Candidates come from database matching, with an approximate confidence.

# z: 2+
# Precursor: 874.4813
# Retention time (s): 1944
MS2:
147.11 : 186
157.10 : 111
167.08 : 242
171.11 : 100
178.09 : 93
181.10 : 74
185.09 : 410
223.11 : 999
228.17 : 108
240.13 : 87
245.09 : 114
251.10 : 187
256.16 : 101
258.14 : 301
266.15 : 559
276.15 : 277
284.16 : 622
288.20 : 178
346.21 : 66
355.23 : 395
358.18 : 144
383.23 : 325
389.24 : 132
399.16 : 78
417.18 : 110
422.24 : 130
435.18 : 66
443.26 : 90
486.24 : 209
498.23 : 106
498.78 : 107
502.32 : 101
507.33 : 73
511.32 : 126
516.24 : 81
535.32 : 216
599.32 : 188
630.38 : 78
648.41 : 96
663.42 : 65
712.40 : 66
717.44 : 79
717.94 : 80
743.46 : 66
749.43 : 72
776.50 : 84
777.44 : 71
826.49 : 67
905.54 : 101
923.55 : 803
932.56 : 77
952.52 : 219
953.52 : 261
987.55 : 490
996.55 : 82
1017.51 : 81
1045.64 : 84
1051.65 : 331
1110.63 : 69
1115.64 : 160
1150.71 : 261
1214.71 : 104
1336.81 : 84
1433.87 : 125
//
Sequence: SYPSVVKPM(ox)LQLIEK (prob. 99%)
Formula: C80H134N18O23S
Precursor error: -6.3 ppm
Intensity explained: 67%
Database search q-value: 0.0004
Order not shown by the fragments: S1-Y2, P3-S4, P8-M9
Fragment ions: {"147.11": "y1 +K", "276.15": "y2 +E", "389.24": "y3 +I", "502.32": "y4 +L", "630.38": "y5 +Q", "743.46": "y6 +L", "987.55": "y8 +PM(ox)", "1115.64": "y9 +K", "1214.71": "y10 +V", "749.43": "y13^2 +PSV", "251.10": "b2 +SY", "435.18": "b4 +PS", "258.14": "y2-18", "923.55": "y8-64", "1051.65": "y9-64", "1150.71": "y10-64", "1336.81": "y12-64", "1433.87": "y13-64", "717.44": "y13-64^2", "417.18": "b4-18", "516.24": "b5-18", "223.11": "a2", "266.15": "internal PSV-18", "284.16": "internal PSV", "355.23": "internal LQL", "358.18": "internal PM(ox)L", "383.23": "internal PSVV", "486.24": "internal PM(ox)LQ", "511.32": "internal PSVVK", "599.32": "internal PM(ox)LQL", "712.40": "internal PM(ox)LQLI", "717.94": "y13-64^2+i"}

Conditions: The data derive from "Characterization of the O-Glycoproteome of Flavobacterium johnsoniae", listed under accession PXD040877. Organism: Flavobacterium johnsoniae UW101. Recorded for this sample: strain: UW101; material: soluble fraction; extract: SDS-PAGE gel bands, trypsin digest. The peptides result from digestion with trypsin. Data acquired on Orbitrap Fusion Lumos.